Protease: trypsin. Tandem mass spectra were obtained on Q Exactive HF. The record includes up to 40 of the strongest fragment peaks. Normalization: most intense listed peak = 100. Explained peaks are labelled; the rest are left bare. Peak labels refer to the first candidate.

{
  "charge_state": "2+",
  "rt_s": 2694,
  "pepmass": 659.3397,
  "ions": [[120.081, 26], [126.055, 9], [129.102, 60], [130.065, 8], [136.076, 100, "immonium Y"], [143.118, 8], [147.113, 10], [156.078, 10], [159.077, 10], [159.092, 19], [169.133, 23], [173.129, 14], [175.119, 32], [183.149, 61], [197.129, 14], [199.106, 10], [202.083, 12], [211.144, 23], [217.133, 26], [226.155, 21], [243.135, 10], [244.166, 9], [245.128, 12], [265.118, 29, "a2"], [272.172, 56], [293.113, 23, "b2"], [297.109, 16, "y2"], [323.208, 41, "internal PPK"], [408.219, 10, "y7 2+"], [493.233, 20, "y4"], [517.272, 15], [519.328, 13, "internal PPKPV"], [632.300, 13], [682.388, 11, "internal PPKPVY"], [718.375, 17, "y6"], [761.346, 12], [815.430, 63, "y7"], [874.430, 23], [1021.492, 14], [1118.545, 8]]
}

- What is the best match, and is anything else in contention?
  YEPLPPKPVYD, probability 0.99

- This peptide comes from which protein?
  Woronin body major protein hexA (hexA, Q4WUL0, Aspergillus fumigatus), residues 191 to 201; the same sequence is also encoded elsewhere (other genes: 3).